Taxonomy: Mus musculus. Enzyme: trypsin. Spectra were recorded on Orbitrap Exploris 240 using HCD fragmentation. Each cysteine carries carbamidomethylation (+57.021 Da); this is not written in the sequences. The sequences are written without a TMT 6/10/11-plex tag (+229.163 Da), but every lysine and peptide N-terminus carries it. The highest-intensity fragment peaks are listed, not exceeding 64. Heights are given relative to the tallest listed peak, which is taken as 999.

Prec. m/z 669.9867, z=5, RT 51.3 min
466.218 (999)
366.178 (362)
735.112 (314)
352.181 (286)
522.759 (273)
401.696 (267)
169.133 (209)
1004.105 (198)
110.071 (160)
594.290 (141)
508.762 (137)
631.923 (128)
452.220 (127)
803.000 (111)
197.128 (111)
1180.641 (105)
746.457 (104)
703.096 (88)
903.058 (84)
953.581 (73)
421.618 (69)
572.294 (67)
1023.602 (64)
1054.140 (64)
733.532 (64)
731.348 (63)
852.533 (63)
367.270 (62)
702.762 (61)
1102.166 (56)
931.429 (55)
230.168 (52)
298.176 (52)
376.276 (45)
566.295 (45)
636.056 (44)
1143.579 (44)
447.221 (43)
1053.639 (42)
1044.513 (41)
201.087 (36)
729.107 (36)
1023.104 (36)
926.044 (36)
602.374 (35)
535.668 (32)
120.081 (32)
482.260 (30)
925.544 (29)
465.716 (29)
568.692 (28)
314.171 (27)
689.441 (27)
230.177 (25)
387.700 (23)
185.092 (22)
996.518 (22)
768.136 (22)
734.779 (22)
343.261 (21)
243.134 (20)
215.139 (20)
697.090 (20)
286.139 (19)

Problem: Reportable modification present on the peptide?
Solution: None.

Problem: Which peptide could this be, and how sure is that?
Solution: GCFHAEIVPVTTTVLNDKGDKK (confidence 99%)

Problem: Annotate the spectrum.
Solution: imm(H) at 110.071; imm(F) at 120.081; int. VP-CO at 169.133; int. VP at 197.128; int. AE at 201.087; int. EI-CO at 215.139; intact tag at 230.168; int. EI at 243.134; int. PVT at 298.176; int. AEI at 314.171; b4++ at 366.178; y2++ at 367.270; y1+ at 376.276; b5++ at 401.696; y5+++ at 421.618; b2+ at 447.221; b6++ at 466.218; b7++ at 522.759; y8+++ at 535.668; a3+ at 566.295; y9+++ at 568.692; b8++ at 572.294; b3+ at 594.290; y10+++ at 602.374; y5++ at 631.923; y11+++ at 636.056; y6++ at 689.441; y13+++ at 702.762; y13+++ isotope at 703.096; b4+ at 731.348; y2+ at 733.532; y14+++ at 735.112; y7++ at 746.457; y15+++ at 768.136; y8++ at 803.000; y9++ at 852.533; y10++ at 903.058; b6+ at 931.429; y11++ at 953.581; y12++ at 1004.105; b7+ at 1044.513; y13++ at 1053.639; y13++ isotope at 1054.140; y14++ at 1102.166; b8+ at 1143.579

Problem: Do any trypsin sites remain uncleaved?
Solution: The missed-cleavage count is 2, with no cut after K18 and K21.